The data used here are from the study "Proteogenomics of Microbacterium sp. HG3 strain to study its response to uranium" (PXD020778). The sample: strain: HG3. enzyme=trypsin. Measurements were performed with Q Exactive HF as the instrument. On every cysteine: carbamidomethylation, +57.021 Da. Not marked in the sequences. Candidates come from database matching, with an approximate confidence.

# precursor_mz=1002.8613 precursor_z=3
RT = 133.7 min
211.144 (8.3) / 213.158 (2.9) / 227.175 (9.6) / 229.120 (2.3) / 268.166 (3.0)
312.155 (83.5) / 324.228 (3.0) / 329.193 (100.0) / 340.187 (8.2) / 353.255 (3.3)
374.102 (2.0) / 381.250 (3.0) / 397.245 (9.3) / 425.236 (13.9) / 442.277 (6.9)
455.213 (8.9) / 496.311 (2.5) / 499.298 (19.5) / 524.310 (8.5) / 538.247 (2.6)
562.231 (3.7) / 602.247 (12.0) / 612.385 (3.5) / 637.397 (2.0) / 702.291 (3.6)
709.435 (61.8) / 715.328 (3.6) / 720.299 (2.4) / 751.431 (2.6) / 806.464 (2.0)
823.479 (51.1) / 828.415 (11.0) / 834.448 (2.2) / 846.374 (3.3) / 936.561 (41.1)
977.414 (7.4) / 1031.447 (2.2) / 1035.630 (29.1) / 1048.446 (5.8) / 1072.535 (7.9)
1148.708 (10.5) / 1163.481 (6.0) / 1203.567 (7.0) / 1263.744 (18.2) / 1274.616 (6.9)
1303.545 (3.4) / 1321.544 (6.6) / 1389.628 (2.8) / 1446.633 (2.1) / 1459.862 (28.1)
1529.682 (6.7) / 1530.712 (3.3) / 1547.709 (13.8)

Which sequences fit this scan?
ILPIEDM[Oxidation]PFMADGTPVDIVLNPLGIPGR
Match confidence: 99%
Runners-up: none

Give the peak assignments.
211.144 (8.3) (LP internal) / 213.158 (2.9) (IV internal) / 227.175 (9.6) (b2) / 229.120 (2.3) (DI internal) / 268.166 (3.0) (PLG internal)
312.155 (83.5) (PVD internal) / 324.228 (3.0) (b3) / 329.193 (100.0) (y3) / 340.187 (8.2) (PIE internal) / 353.255 (3.3) (n/a)
374.102 (2.0) (n/a) / 381.250 (3.0) (PLGI internal) / 397.245 (9.3) (n/a) / 425.236 (13.9) (PVDI internal) / 442.277 (6.9) (y4)
455.213 (8.9) (PIED internal) / 496.311 (2.5) (n/a) / 499.298 (19.5) (y5) / 524.310 (8.5) (PVDIV internal) / 538.247 (2.6) (n/a)
562.231 (3.7) (PFMAD internal) / 602.247 (12.0) (PIEDM[Oxidation] internal) / 612.385 (3.5) (y6) / 637.397 (2.0) (n/a) / 702.291 (3.6) (n/a)
709.435 (61.8) (y7) / 715.328 (3.6) (n/a) / 720.299 (2.4) (n/a) / 751.431 (2.6) (n/a) / 806.464 (2.0) (n/a)
823.479 (51.1) (y8) / 828.415 (11.0) (b7) / 834.448 (2.2) (n/a) / 846.374 (3.3) (n/a) / 936.561 (41.1) (y9)
977.414 (7.4) (n/a) / 1031.447 (2.2) (n/a) / 1035.630 (29.1) (y10) / 1048.446 (5.8) (n/a) / 1072.535 (7.9) (b9)
1148.708 (10.5) (y11) / 1163.481 (6.0) (n/a) / 1203.567 (7.0) (b10) / 1263.744 (18.2) (y12) / 1274.616 (6.9) (b11)
1303.545 (3.4) (n/a) / 1321.544 (6.6) (n/a) / 1389.628 (2.8) (n/a) / 1446.633 (2.1) (n/a) / 1459.862 (28.1) (y14)
1529.682 (6.7) (n/a) / 1530.712 (3.3) (n/a) / 1547.709 (13.8) (b14)

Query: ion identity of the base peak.
The identity of the m/z 329.193 peak is y3: the last 3 residues (PGR), charge 1+.

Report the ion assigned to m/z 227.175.
Peak at m/z 227.175, assigned b2: the first 2 residues (IL), charge 1+.

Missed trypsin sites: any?
Missed cleavages: none.